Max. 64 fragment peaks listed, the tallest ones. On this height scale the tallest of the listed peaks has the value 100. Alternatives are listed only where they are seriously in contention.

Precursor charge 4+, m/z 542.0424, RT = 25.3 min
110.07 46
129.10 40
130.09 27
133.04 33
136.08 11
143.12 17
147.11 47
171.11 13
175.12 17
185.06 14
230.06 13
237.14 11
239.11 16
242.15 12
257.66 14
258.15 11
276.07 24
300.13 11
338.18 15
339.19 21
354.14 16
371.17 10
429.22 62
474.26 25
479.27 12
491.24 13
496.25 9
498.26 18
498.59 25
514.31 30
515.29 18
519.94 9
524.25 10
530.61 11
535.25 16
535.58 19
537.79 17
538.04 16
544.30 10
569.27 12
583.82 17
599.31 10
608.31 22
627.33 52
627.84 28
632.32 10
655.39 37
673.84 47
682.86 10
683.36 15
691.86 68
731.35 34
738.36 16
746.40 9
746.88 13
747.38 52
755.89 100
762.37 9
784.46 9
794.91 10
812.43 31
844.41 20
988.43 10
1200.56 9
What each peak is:
| m/z | ion |
|---|---|
| 110.07 | imm H |
| 175.12 | y1 |
| 354.14 | ESH internal |
| 429.22 | b4 |
| 515.29 | y8++ |
| 537.79 | prec-NH3++++ |
| 538.04 | prec-NH3++++ 13C |
| 583.82 | y9++ |
| 627.33 | y10++ |
| 655.39 | b6 |
| 682.86 | y11-H2O++ |
| 683.36 | y11-H2O++ 13C |
| 691.86 | y11++ |
| 746.88 | y12-H2O++ |
| 747.38 | y12-NH3++ |
| 755.89 | y12++ |
| 812.43 | y13++ |
Call: RSQGIIQESHTQRDLLQR (confidence 0.90)
Formula: C89H153N33O30
Theoretical neutral mass: 2164.1461 Da
Cleavages seen: 8 of 17
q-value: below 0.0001
From protein: Nesprin-1 (Syne1, Q6ZWR6)
Protein positions: 5079-5096
Taxon: Mus musculus
Measured neutral mass: 2164.140 Da

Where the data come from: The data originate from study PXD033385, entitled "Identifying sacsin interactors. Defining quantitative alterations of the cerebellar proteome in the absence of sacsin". Species in the dataset: Homo sapiens and Mus musculus. Recorded for this sample: strain: C57BL/6; material: cerebellum; genotype: wild type; extract: whole tissue lysate (8 M urea); method: Orbitrap Exploris 480. Cleavage enzyme: trypsin. The peptide ions were fragmented by HCD.